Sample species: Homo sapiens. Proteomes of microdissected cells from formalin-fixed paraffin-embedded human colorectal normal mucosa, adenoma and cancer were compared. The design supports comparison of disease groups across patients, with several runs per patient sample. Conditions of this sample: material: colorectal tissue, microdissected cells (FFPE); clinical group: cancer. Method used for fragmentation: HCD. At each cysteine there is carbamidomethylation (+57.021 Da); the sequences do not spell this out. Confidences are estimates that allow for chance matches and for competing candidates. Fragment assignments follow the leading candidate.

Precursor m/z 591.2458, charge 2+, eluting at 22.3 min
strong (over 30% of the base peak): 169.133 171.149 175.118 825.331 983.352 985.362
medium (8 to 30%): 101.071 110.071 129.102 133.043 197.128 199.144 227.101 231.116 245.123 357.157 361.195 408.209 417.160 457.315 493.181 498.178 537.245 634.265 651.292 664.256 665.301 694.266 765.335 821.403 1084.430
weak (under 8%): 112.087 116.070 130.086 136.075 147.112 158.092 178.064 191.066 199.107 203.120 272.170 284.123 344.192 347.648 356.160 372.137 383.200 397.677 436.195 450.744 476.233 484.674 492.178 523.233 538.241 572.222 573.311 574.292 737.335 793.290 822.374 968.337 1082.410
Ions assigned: 175.12 (y1), 436.20 (y3), 537.25 (y4), 665.30 (y5), 825.33 (y6), 985.36 (y7), 493.18 (y7++), 1084.43 (y8), 197.13 (b2), 357.16 (b3), 158.09 (y1-NH3), 968.34 (y7-NH3), 484.67 (y7-NH3++), 169.13 (a2), 101.07 (immonium Q), 112.09 (immonium R-NH3), 133.04 (immonium C(cam))
First choice: PVCCQTTCR, probability 99%
Mods: only the fixed ones; Molecular formula: C44H76N16O16S3; Theoretical neutral mass: 1180.4787 Da; Error: -1.4 ppm; Intensity explained: 48%; Cleavages seen: 7 of 8; Protein match: Keratin-associated protein 4-1 (KRTAP4-1, Q9BYQ7); Protein positions: 67-75; Protein's organism: Homo sapiens; Neutral mass: 1180.477 Da